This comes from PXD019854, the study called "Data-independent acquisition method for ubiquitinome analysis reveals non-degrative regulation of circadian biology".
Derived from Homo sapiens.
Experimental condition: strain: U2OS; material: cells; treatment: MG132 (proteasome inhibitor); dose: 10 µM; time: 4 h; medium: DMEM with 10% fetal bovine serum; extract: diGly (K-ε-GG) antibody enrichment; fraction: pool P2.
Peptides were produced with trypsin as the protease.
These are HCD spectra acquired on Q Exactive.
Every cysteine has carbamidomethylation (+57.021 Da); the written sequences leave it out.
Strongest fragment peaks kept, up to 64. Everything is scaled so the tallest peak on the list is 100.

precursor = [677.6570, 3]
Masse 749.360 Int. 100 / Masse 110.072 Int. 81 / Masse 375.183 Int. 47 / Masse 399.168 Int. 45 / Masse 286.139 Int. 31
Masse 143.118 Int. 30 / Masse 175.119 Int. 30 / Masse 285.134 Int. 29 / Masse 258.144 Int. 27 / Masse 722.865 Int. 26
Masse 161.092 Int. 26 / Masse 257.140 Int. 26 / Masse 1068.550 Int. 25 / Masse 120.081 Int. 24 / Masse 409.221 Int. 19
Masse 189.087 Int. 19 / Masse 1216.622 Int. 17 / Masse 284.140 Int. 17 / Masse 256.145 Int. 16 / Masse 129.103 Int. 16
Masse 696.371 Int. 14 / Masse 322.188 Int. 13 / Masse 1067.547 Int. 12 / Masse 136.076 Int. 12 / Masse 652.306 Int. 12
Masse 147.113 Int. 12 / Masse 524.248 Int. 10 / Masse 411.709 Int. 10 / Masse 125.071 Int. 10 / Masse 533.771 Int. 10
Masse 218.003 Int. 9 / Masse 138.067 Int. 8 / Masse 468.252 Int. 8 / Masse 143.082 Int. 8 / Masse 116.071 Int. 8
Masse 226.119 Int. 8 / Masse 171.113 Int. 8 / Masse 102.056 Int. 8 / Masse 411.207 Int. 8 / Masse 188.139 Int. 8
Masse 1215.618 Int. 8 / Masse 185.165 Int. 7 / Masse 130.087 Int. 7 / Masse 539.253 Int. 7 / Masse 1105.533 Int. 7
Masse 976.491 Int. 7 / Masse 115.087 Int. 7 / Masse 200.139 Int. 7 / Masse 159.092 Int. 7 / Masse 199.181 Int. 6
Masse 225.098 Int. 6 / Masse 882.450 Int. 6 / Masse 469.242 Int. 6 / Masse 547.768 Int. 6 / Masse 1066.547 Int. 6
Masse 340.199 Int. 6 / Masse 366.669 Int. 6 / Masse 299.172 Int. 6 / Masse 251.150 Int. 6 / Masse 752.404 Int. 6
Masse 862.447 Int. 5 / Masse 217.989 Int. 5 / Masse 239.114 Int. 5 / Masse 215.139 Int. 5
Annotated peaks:
y1: 175.119
y3: 409.221
y4: 524.248
y5: 652.306
y6: 749.360
y6^2: 375.183
y7: 862.447
y8: 976.491
y9: 1105.533
y11^2: 722.865
b2: 189.087
b3: 286.139
y6-NH3^2: 366.669
a2: 161.092
a3: 258.144
internal PWD: 399.168
internal PK(+114.04)E: 469.242
internal PK(+114.04)ENL: 696.371
immonium E: 102.056
immonium Y: 136.076
immonium W: 159.092
Leading candidate: TSPWDPK(+114.04)ENLPQDYAR
Confidence in the match: almost certain
Competing matches: -
Modifications: a diglycine remnant of ubiquitin on K7; Chemical formula: C89H131N25O30; Mass error: -0.1 ppm; Explained intensity: 47%; Bond coverage: 11 of 15; From protein: Pre-rRNA-processing protein TSR1 homolog (TSR1, Q2NL82); Location: 511-526; Observed mass: 2029.949 Da